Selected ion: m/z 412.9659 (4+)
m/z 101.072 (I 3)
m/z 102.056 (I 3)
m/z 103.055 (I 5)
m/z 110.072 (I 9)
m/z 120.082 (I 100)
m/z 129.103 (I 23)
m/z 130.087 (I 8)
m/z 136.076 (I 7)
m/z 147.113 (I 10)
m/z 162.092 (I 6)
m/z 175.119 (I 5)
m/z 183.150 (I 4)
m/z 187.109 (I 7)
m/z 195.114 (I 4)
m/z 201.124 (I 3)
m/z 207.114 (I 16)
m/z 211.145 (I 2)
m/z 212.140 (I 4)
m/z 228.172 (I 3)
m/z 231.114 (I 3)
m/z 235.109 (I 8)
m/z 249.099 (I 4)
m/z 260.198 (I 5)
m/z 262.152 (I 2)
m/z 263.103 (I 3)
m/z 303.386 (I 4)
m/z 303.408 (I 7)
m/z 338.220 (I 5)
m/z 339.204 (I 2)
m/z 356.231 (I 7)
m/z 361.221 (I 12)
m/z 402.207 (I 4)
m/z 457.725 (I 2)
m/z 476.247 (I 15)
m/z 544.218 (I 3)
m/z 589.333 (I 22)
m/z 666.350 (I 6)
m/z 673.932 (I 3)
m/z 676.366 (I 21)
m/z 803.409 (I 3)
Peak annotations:
- Q immonium, 101.07
- E immonium, 102.06
- H immonium, 110.07
- F immonium, 120.08
- y1-H2O, 129.10
- y1-NH3, 130.09
- Y immonium, 136.08
- y1, 147.11
- b2-NH3, 211.15
- b2, 228.17
- y2, 260.20
- int FD, 263.10
- b3-H2O, 338.22
- b3-NH3, 339.20
- b3, 356.23
- y6^2, 402.21
- y7-H2O^2, 457.73
- int EHYN, 544.22
- y5, 666.35
- y6, 803.41
Interpretation: KVQFDVEHYNELK
ID confidence: very high
Elemental formula: C75H113N19O23
Precursor error: +5.3 ppm
Explained intensity: 58%
Backbone bonds with an ion: 6 of 12
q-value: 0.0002
Source protein: Calcium uniporter protein, mitochondrial (MCU, Q8IQ70)
Location: 308-320
Protein's organism: Drosophila melanogaster
Neutral mass: 1647.834 Da
Order taken from the database: K1-V2, F4-E7, Y9-E11
Probably co-isolated: FSLDVSR (2+, m/z 412.22): y1 175.12, b2 235.11, y2 262.15, y3 361.22, y4 476.25, y5 589.33, y6 676.37

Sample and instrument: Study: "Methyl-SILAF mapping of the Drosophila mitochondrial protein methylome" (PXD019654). The biological source of the sample is Drosophila melanogaster. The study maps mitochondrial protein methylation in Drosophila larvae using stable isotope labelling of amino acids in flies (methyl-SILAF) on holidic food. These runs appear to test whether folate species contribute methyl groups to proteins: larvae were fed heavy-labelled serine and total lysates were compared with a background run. Protein digestion was performed with trypsin. The method of fragmentation was HCD.